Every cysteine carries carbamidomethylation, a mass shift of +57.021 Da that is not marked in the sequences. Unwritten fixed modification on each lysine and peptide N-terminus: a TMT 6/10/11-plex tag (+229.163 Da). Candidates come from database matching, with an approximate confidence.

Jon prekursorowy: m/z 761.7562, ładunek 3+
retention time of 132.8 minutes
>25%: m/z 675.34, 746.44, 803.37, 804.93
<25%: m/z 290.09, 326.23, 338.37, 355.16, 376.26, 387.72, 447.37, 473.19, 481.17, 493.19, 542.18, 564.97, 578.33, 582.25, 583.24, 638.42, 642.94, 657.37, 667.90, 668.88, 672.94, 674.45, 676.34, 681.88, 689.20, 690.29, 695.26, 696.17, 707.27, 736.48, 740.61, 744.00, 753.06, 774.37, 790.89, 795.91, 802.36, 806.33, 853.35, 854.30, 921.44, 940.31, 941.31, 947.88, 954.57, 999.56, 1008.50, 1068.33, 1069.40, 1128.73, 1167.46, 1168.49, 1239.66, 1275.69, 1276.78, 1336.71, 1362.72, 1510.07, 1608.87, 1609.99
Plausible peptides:
* FALEIPVEFSM(+15.99)VPMAK - 99%
Calculated monoisotopic mass: 2282.2460 Da
Error: +0.3 ppm
Matched intensity: 68%
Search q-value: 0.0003
Source protein: Murinoglobulin-1 (Mug1, P28665)
Position in protein: 516-531
Species: Mus musculus
Matched peaks: y(4)++ = 338.37, y(1) = 376.26, y(5)++ = 387.72, y(2) = 447.37, b(8)++ = 564.97, b(9)++ = 638.42, y(4)-H2O = 657.37, b(10)-H2O++ = 672.94, y(4) = 675.34, y(4) isotope = 676.34, b(10)++ = 681.88, b(11)-H2O++ = 746.44, y(5) = 774.37, b(12)-H2O++ = 795.91, b(5) = 803.37, b(12)++ = 804.93, y(6) = 921.44, b(7) = 999.56, y(7) = 1008.50, b(8) = 1128.73, b(9) = 1275.69, b(9) isotope = 1276.78, b(10) = 1362.72, b(12) = 1608.87, b(12) isotope = 1609.99

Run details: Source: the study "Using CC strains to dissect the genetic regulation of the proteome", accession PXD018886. The sample was prepared from Mus musculus. Experimental condition: material: liver; strain: Collaborative Cross inbred strains (mixed); mixed: 10 Collaborative Cross mice of both sexes plus pooled reference channel. Protease used: trypsin. Acquisition details: instrument Orbitrap Fusion Lumos, fragmentation CID. Fragment masses are of low resolution, good to about 0.5 m/z.